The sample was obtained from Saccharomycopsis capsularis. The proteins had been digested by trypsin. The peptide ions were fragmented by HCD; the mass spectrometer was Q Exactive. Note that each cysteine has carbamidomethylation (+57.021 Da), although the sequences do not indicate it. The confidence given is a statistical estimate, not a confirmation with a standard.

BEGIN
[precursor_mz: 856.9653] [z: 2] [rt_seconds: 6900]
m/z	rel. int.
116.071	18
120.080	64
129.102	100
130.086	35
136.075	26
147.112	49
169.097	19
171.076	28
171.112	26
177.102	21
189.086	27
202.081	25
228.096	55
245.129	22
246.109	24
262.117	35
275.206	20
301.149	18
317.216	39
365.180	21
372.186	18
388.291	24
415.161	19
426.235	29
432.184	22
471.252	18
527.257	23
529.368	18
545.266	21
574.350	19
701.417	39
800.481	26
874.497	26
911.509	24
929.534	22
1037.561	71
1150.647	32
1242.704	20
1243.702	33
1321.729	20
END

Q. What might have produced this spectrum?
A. STGFGLIYNSVADLKK
Confidence: almost certain, 99%
Competing matches: none in contention

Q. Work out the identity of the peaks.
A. 129.102 -> y(1)-H2O | 1037.561 -> y(9) | 120.080 -> immonium F | 228.096 -> b(3)-H2O | 147.112 -> y(1) | 262.117 -> int GFG | 130.086 -> y(1)-NH3 | 1150.647 -> y(10) | 171.076 -> b(2)-H2O | 189.086 -> b(2) | 874.497 -> y(8) | 136.075 -> immonium Y | 171.112 -> int GL | 202.081 -> int NS | 388.291 -> y(3) | 246.109 -> b(3) | 432.184 -> b(5)-H2O | 545.266 -> b(6)-H2O | 275.206 -> y(2) | 574.350 -> y(5) | 372.186 -> int NSVA | 301.149 -> int NSV

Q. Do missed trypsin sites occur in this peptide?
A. Missed cleavages: 1; C-terminal to K15.

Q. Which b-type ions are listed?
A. b2 and b3.